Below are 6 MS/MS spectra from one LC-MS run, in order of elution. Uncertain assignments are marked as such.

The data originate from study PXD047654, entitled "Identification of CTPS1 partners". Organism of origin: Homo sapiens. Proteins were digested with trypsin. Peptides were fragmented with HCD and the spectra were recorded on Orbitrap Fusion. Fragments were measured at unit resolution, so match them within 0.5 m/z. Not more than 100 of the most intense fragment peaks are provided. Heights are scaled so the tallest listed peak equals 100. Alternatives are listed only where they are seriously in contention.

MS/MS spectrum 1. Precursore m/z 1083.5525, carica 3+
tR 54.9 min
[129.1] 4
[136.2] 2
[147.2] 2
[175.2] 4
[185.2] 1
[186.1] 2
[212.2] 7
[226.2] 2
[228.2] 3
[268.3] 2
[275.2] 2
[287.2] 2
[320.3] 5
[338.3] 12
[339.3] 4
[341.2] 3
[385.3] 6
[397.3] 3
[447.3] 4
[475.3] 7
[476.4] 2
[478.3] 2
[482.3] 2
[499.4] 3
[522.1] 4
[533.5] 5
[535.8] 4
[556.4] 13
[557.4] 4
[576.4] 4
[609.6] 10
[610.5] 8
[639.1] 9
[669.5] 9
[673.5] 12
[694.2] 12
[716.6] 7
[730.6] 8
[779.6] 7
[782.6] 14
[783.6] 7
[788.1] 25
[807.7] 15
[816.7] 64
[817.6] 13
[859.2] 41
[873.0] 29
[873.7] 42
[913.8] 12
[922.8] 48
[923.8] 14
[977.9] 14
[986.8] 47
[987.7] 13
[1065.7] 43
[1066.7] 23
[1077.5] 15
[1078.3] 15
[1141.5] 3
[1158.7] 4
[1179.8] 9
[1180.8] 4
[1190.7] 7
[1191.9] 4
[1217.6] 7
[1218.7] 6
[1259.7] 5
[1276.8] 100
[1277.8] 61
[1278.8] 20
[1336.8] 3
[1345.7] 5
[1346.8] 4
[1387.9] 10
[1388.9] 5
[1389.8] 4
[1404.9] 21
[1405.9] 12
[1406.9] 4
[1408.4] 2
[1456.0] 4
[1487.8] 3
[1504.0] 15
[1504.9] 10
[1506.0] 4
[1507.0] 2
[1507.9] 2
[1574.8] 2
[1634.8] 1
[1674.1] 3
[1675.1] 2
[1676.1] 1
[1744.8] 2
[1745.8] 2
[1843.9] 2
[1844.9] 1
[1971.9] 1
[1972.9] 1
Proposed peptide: SLHHTQNDHFQNDGIVQPNPSVLIGNPIR as its M+1 isotope
Posterior probability: 98%
Source protein: Probable helicase with zinc finger domain (HELZ, P42694) | Position in protein: 1132-1160 | Measured neutral mass: 3247.636 Da (M+1 peak)
Ion assignments:
y1: 175.2
b3-H2O: 320.3
b3: 338.3
y3: 385.3
a4: 447.3
b4: 475.3
b4 isotope: 476.4
y4: 499.4
y10++: 533.5
b9++: 535.8
y5: 556.4
y5 isotope: 557.4
b5: 576.4
b10++ or b16-H2O+++: 609.6
y12++: 639.1
y6: 669.5
b11++: 673.5
b12++: 730.6
y7: 782.6
y7 isotope: 783.6
b13++: 788.1
b14-H2O++ or b14-NH3++: 807.7
b14++: 816.7
b15++: 873.0
b16-H2O++ or b16-NH3++: 913.8
b16++: 922.8
b17-H2O++ or b17-NH3++: 977.9
b17++: 986.8
y10: 1065.7
y10 isotope: 1066.7
p-H2O+++: 1077.5
y11: 1179.8
y11 isotope: 1180.8
b10: 1217.6
b10 isotope: 1218.7
y12-NH3: 1259.7
y12: 1276.8
y12 isotope: 1277.8
y24++: 1336.8
b11: 1345.7
y13: 1404.9
y13 isotope: 1405.9
y26++: 1456.0
y14: 1504.0
y14 isotope: 1504.9
b13: 1574.8
y16: 1674.1
y16 isotope: 1675.1
b15: 1744.8
b15 isotope: 1745.8
b16: 1843.9
b16 isotope: 1844.9
b17: 1971.9
b17 isotope: 1972.9

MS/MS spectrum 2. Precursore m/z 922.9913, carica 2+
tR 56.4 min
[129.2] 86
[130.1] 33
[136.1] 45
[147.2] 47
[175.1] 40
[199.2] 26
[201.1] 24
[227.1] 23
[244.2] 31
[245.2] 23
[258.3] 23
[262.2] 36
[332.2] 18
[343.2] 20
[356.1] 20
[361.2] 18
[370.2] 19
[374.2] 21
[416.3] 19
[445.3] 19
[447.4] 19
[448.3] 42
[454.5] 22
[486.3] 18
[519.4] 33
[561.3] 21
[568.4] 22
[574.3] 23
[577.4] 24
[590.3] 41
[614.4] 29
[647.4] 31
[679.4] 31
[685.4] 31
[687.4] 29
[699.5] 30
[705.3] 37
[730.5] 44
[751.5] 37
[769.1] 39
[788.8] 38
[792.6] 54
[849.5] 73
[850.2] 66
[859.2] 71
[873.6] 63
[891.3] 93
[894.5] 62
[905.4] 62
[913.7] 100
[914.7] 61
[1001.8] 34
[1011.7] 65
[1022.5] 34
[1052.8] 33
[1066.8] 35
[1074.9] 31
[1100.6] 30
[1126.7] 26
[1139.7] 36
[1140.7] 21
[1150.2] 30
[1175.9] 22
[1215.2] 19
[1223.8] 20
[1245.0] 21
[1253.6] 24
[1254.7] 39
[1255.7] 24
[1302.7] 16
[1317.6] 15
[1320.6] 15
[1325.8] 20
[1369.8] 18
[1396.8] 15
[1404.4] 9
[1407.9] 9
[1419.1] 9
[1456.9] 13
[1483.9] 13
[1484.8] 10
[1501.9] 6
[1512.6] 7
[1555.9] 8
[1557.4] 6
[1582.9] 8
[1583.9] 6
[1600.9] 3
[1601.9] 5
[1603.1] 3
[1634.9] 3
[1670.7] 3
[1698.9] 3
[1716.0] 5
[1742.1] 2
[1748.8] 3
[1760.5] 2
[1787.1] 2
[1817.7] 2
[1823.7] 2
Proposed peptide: SRGFGFVLFKDAASVDK as its M+1 isotope
Posterior probability: 99%
Source protein: Heterogeneous nuclear ribonucleoprotein D-like (HNRNPDL, O14979) | Position in protein: 188-204 | Measured neutral mass: 1843.968 Da (M+1 peak)
Ion assignments:
y1-H2O: 129.2
y1: 147.2
b2-NH3: 227.1
b2: 244.2
y2: 262.2
y3-H2O: 343.2
y3: 361.2
y4 or b4: 448.3
y5: 519.4
y6: 590.3
y7-H2O: 687.4
y7: 705.3
b7: 751.5
b16++: 849.5
p-H2O++: 913.7
b9: 1011.7
b10: 1139.7
b10 isotope: 1140.7
b11: 1254.7
b11 isotope: 1255.7
b12: 1325.8
y13 or b13: 1396.8
b14: 1483.9
b14 isotope: 1484.8
y15: 1600.9

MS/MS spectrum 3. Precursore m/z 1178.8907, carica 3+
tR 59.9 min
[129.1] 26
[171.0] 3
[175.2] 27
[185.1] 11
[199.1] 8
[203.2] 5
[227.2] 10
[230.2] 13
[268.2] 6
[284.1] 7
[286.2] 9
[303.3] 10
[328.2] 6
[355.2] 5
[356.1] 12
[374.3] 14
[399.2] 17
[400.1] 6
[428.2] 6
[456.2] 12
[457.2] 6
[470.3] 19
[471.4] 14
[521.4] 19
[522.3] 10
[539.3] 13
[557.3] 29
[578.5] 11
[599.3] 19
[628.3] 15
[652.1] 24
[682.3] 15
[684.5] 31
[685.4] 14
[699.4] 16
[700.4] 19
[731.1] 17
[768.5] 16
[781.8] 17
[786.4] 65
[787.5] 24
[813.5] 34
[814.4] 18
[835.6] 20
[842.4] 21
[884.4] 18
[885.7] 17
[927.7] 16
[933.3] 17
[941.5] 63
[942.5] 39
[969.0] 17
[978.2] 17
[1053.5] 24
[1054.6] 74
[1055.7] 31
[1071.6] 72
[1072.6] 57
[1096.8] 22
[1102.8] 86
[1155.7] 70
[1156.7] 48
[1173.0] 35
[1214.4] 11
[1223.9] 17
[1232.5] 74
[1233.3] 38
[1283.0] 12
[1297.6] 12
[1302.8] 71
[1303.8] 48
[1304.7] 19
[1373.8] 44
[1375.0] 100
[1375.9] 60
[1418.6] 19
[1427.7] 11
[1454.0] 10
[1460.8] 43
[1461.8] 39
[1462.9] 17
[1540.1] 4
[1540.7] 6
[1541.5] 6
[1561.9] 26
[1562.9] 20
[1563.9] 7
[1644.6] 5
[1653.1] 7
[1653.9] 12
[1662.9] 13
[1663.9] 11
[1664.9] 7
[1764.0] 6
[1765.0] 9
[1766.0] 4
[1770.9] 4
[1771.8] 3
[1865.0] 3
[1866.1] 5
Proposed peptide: KTPEGDASPSTPEENETTTTSAFTIQEYFAKR as its M+1 isotope
Posterior probability: 85%
Close rivals: KTPEGDASPSTPEEN[Deamidated]ETTTTSAFTIQEYFAKR, 10%
The 1 Da shift has two readings: isotope or deamidation.
Source protein: PIN2/TERF1-interacting telomerase inhibitor 1 (PINX1, Q96BK5) | Position in protein: 154-185 | Measured neutral mass: 3533.650 Da (M+1 peak)
Ion assignments, taking the likeliest candidate:
y1: 175.2
b2: 230.2
y2-NH3: 286.2
y2: 303.3
y3: 374.3
b4: 456.2
y4: 521.4
y9++: 578.5
b6: 628.3
y10++: 652.1
b7-NH3: 682.3
y5: 684.5
y5 isotope: 685.4
b7: 699.4
y12++: 731.1
b8-H2O: 768.5
y13++: 781.8
b8: 786.4
b8 isotope: 787.5
y6: 813.5
y6 isotope: 814.4
b16++: 835.6
b18-H2O++: 927.7
y16++: 933.3
y7: 941.5
y7 isotope: 942.5
b19-H2O++: 978.2
b11-H2O: 1053.5
y8: 1054.6
y8 isotope: 1055.7
b11: 1071.6
b11 isotope: 1072.6
y9: 1155.7
y9 isotope: 1156.7
p-H2O+++: 1173.0
y21++: 1232.5
y22++: 1283.0
b13: 1297.6
y10: 1302.8
y10 isotope: 1303.8
y11: 1373.8
y24++: 1375.0
y25++: 1418.6
y26++: 1454.0
y12: 1460.8
y12 isotope: 1461.8
y28++: 1540.1
b15: 1540.7
b15 isotope: 1541.5
y13: 1561.9
y13 isotope: 1562.9
y30++: 1653.1
y14: 1662.9
y14 isotope: 1663.9
y15: 1764.0
b17: 1770.9
b17 isotope: 1771.8
y16: 1865.0

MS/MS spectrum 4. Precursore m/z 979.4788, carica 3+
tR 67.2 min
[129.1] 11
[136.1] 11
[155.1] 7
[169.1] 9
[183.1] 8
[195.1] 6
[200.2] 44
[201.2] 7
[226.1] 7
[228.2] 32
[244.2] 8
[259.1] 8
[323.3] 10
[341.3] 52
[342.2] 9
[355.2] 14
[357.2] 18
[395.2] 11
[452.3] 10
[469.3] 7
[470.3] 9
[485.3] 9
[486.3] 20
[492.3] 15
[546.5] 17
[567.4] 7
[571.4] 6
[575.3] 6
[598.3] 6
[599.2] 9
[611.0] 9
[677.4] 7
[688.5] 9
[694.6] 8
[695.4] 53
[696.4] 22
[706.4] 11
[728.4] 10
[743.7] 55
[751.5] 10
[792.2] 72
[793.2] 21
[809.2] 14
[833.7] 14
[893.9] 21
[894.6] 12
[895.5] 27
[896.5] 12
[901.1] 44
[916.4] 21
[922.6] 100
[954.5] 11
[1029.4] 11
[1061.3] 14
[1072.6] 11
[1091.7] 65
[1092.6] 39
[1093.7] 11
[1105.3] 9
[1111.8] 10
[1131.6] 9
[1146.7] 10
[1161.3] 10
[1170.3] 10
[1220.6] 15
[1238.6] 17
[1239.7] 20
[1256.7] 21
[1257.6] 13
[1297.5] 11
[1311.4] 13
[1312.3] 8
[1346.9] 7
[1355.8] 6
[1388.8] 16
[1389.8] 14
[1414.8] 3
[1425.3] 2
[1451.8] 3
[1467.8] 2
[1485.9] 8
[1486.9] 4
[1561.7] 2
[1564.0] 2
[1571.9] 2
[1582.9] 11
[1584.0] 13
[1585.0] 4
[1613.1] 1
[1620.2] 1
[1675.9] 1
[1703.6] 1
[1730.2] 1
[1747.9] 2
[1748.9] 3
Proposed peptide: NLEELEEKSTT[Phospho]PPPAEPVSLPQEPPK
Posterior probability: 50%
Close rivals: NLEELEEKS[Phospho]TTPPPAEPVSLPQEPPK, 30%; NLEELEEKST[Phospho]TPPPAEPVSLPQEPPK, 15%
Same sequence; the site is what is uncertain.
Source protein: Ras GTPase-activating protein-binding protein 2 (G3BP2, Q9UN86) | Position in protein: 217-242 | Measured neutral mass: 2935.415 Da
Ion assignments, taking the likeliest candidate:
y1-H2O: 129.1
a2: 200.2
y2-H2O: 226.1
b2: 228.2
y2: 244.2
y3-H2O: 323.3
y3: 341.3
b3: 357.2
y4-H2O: 452.3
b4-NH3: 469.3
y4: 470.3
b4: 486.3
y10++: 546.5
a5: 571.4
y5: 598.3
b5: 599.2
y11++: 611.0
y6: 695.4
y6 isotope: 696.4
b6: 728.4
y14++: 743.7
y15++: 792.2
y16-H3PO4++: 833.7
y8: 895.5
y8 isotope: 896.5
b9 or b20-H3PO4++: 1072.6
y10: 1091.7
y10 isotope: 1092.6
y20++: 1105.3
b21++: 1170.3
y11: 1220.6
b11-H3PO4: 1256.7
b11-H3PO4 isotope: 1257.6
y13: 1388.8
y13 isotope: 1389.8
b12: 1451.8
y14-H2O: 1467.8
y14: 1485.9
y14 isotope: 1486.9
y15: 1582.9
y15 isotope: 1584.0
b16-H3PO4: 1747.9

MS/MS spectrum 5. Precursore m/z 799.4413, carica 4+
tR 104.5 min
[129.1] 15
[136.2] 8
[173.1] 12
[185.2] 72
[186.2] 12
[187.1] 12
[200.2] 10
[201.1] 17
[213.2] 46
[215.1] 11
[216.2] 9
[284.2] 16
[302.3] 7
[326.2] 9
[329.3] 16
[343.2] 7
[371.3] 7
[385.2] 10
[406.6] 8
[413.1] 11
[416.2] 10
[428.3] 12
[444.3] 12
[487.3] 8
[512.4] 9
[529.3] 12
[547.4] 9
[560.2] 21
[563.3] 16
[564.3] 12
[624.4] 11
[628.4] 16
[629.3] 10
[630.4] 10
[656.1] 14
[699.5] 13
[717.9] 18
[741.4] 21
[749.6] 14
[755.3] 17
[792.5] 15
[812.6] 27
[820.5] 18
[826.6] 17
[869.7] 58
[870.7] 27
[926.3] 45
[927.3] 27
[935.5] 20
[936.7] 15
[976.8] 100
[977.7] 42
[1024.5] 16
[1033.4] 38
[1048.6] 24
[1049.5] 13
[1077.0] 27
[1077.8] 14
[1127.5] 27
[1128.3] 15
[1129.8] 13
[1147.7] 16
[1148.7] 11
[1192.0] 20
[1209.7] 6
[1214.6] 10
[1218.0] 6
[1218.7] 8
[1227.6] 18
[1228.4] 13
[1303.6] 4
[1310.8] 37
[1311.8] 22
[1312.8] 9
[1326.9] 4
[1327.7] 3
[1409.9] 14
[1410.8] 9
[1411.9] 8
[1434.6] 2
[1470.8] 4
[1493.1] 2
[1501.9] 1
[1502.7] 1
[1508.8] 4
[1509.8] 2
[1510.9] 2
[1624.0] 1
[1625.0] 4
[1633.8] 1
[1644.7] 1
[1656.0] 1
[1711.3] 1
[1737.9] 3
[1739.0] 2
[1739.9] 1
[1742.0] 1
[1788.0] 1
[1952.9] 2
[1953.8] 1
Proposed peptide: VILSTNIAETSITINDVVYVIDSCKQKVK as its M+1 isotope
Posterior probability: 85%
Close rivals: VILSTNIAETSITIN[Deamidated]DVVYVIDSCKQKVK, 15%
The 1 Da shift has two readings: isotope or deamidation.
Source protein: ATP-dependent RNA helicase A (DHX9, Q08211) | Position in protein: 709-737 | Measured neutral mass: 3193.736 Da (M+1 peak)
Ion assignments, taking the likeliest candidate:
y1-H2O: 129.1
immonium Y: 136.2
a2: 185.2
b2: 213.2
b3: 326.2
b7++: 371.3
b6: 628.4
y5: 630.4
y11++: 656.1
b7: 741.4
y14++ or b8: 812.6
y7: 820.5
y15++: 869.7
y16++: 926.3
y8: 935.5
y8 isotope: 936.7
y17++: 976.8
y18++: 1033.4
y9: 1048.6
y9 isotope: 1049.5
y19++: 1077.0
y20++: 1127.5
y10: 1147.7
y10 isotope: 1148.7
y21++: 1192.0
y22-H2O++: 1218.0
y22++: 1227.6
y11: 1310.8
y11 isotope: 1311.8
y12: 1409.9
y26++: 1434.6
y13: 1508.8
y13 isotope: 1509.8
y14: 1624.0
y15: 1737.9
y15 isotope: 1739.0

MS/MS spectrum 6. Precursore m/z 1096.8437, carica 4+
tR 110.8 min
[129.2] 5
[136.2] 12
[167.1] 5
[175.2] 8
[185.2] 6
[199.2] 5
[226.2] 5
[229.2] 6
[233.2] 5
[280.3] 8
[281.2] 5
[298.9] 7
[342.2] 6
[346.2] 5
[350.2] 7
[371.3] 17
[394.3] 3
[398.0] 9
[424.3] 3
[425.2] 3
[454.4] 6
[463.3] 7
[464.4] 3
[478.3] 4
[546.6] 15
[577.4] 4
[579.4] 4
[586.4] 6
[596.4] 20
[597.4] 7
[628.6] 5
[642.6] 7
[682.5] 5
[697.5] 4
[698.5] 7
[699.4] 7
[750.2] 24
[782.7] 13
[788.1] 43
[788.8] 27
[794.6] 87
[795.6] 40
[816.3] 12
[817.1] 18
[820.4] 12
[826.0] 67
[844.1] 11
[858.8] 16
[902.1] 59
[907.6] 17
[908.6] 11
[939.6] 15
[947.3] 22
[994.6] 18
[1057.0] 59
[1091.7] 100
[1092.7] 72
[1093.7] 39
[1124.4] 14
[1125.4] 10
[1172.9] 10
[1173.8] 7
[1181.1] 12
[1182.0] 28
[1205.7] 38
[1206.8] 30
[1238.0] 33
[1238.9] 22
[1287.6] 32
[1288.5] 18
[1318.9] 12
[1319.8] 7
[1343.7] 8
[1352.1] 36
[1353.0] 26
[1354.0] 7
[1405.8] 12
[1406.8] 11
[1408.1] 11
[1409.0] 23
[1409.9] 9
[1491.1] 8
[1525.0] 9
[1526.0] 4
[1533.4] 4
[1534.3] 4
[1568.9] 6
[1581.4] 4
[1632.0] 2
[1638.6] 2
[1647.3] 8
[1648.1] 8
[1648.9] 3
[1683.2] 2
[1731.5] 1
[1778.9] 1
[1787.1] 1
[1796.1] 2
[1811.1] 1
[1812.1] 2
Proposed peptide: SFDLIHSPHGELKAVFLLQNNLVELYSLNPSLPTPQPVR as its M+1 isotope
Posterior probability: 90%
Source protein: WD repeat-containing protein 3 (WDR3, Q9UNX4) | Position in protein: 367-405 | Measured neutral mass: 4383.346 Da (M+1 peak)
Ion assignments:
immonium Y: 136.2
y1: 175.2
y5++: 298.9
b3: 350.2
y3: 371.3
y7++: 398.0
y8++: 454.4
b4: 463.3
b10++ or y10++: 546.6
y5-NH3: 579.4
y5: 596.4
y5 isotope: 597.4
y6: 697.5
b20+++: 750.2
b21+++: 788.1
y7: 794.6
y7 isotope: 795.6
b23+++: 858.8
y8: 907.6
y8 isotope: 908.6
b25+++: 939.6
y9: 994.6
y10: 1091.7
y10 isotope: 1092.7
b20++: 1124.4
b21++ or y21-H2O++: 1181.1
y11: 1205.7
y11 isotope: 1206.8
b22++: 1238.0
b23++: 1287.6
y12: 1318.9
y12 isotope: 1319.8
b24++: 1352.1
y13: 1405.8
y13 isotope: 1406.8
b25++: 1408.1
b27++: 1533.4
y14: 1568.9
b15: 1632.0
b16: 1778.9
y16: 1811.1
y16 isotope: 1812.1